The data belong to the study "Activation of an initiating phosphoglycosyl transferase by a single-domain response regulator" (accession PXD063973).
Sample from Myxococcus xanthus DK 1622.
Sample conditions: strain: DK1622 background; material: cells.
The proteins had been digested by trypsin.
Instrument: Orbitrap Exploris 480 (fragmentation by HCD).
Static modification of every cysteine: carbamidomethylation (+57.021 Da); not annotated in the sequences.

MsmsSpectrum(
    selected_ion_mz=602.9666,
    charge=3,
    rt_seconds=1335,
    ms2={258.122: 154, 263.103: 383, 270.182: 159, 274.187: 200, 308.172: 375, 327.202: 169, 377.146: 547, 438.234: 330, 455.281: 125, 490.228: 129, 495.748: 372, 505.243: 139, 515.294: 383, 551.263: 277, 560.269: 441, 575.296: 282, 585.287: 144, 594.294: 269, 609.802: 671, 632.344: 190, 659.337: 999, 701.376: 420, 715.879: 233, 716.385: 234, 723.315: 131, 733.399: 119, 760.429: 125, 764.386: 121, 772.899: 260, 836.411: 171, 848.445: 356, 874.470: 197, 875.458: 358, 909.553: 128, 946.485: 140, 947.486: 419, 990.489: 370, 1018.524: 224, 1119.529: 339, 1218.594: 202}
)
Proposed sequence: DFNIVVEN(deam)DKTQEVR - very high
Modifications: deamidation on N8
Elemental formula: C77H123N21O29
Calculated mass: 1805.8796 Da
Intensity explained: 60%
From protein: Rhs element Vgr family protein (MXAN_4800, Q1D312)
Taxon: Myxococcus xanthus
Residues whose order the peaks leave open: D1-F2, K10-E13, V14-R15
Peak annotations: 274.187 y2, 760.429 y6, 875.458 y7, 438.234 y7^2+, 990.489 y8, 495.748 y8^2+, 1119.529 y9, 560.269 y9^2+, 1218.594 y10, 609.802 y10^2+, 659.337 y11^2+, 715.879 y12^2+, 772.899 y13^2+, 263.103 b2, 377.146 b3, 490.228 b4, 551.263 y9-18^2+, 764.386 y13-17^2+, 327.202 internal NIV, 716.385 y12^2+ isotope